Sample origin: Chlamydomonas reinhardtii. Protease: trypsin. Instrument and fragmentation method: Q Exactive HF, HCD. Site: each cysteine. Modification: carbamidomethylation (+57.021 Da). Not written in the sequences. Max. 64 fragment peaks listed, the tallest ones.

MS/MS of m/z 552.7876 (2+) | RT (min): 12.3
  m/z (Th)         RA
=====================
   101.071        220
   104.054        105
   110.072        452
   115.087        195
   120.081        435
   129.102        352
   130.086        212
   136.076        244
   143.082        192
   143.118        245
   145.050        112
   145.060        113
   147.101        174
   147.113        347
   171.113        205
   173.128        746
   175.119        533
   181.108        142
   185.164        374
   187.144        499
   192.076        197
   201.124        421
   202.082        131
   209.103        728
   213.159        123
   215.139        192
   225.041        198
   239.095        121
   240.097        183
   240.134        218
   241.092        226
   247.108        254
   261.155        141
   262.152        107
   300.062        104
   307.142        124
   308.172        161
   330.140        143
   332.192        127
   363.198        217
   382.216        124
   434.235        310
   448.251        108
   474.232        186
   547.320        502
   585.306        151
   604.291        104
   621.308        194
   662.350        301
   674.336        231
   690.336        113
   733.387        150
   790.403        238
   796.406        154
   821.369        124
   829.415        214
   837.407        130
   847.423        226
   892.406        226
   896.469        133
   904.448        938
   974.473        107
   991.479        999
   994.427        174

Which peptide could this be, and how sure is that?
ISGGGADLATSR (prob. 99%)

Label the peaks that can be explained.
173.128 (a2), 175.119 (y1), 201.124 (b2), 202.082 (int. SGG), 240.134 (b3-18), 262.152 (y2), 363.198 (y3), 434.235 (y4), 547.320 (y5), 662.350 (y6), 733.387 (y7), 790.403 (y8), 829.415 (y9-18), 847.423 (y9), 904.448 (y10), 991.479 (y11)